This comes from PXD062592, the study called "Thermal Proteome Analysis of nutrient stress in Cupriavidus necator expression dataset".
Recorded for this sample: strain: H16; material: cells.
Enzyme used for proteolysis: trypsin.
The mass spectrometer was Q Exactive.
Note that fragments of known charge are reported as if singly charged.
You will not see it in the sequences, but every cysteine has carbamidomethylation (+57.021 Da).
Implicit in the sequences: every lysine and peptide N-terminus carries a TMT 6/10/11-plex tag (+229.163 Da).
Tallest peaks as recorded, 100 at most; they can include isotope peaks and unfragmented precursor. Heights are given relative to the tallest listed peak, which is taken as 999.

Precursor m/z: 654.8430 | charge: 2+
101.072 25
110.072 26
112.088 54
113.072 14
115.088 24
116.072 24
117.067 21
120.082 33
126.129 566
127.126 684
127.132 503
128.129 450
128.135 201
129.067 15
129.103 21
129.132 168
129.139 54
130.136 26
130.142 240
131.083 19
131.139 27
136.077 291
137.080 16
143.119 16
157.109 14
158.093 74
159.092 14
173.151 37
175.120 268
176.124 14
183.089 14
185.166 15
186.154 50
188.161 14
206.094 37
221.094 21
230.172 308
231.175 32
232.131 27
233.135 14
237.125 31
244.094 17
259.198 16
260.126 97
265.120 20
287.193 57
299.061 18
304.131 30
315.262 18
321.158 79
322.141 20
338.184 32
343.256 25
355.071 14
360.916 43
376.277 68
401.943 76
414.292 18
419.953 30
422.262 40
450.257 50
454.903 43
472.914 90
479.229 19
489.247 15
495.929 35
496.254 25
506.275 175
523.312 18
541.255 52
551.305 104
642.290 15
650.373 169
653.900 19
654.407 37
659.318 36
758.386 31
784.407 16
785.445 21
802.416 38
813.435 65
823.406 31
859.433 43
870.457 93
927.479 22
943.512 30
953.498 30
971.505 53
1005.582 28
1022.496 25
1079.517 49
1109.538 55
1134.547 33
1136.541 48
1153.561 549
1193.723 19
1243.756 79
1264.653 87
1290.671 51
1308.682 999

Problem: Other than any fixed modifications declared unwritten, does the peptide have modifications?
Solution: Nope.

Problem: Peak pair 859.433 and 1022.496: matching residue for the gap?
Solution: The difference is 163.063, which corresponds to tyrosine (Y), residue mass 163.063.

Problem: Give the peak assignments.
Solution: 112.088 is immonium R-NH3, 126.129 is reporter ion, 127.126 is reporter ion, 127.132 is reporter ion, 128.129 is reporter ion, 128.135 is reporter ion, 129.132 is reporter ion, 129.139 is reporter ion, 130.136 is reporter ion, 130.142 is reporter ion, 131.139 is reporter ion, 136.077 is immonium Y, 137.080 is immonium Y 13C, 157.109 is y1-H2O, 158.093 is y1-NH3, 175.120 is y1, 176.124 is y1 13C, 230.172 is intact tag, 231.175 is intact tag 13C, 259.198 is a1, 287.193 is b1, 304.131 is internal-YGT-H2O, 321.158 is y2-NH3, 322.141 is internal-YGT, 338.184 is y2, 422.262 is a2, 450.257 is b2, 479.229 is y4-NH3, 496.254 is y4, 523.312 is a3, 551.305 is b3, 642.290 is y5-NH3, 650.373 is b4, 659.318 is y5, 758.386 is y6, 785.445 is a5, 813.435 is b5, 859.433 is y7, 870.457 is b6, 943.512 is a7, 953.498 is b7-H2O, 971.505 is b7, 1022.496 is y8, 1308.682 is parent

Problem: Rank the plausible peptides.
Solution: GYTVYGTYR
How sure: very strong, 99%

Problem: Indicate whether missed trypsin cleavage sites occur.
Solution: None.

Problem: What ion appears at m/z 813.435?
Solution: m/z 813.435 is b5: the first 5 residues (GYTVY), charge 1+.

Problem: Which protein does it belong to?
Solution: GDP-mannose 4,6-dehydratase (gmd, Q0K7P5), residues 27 to 35.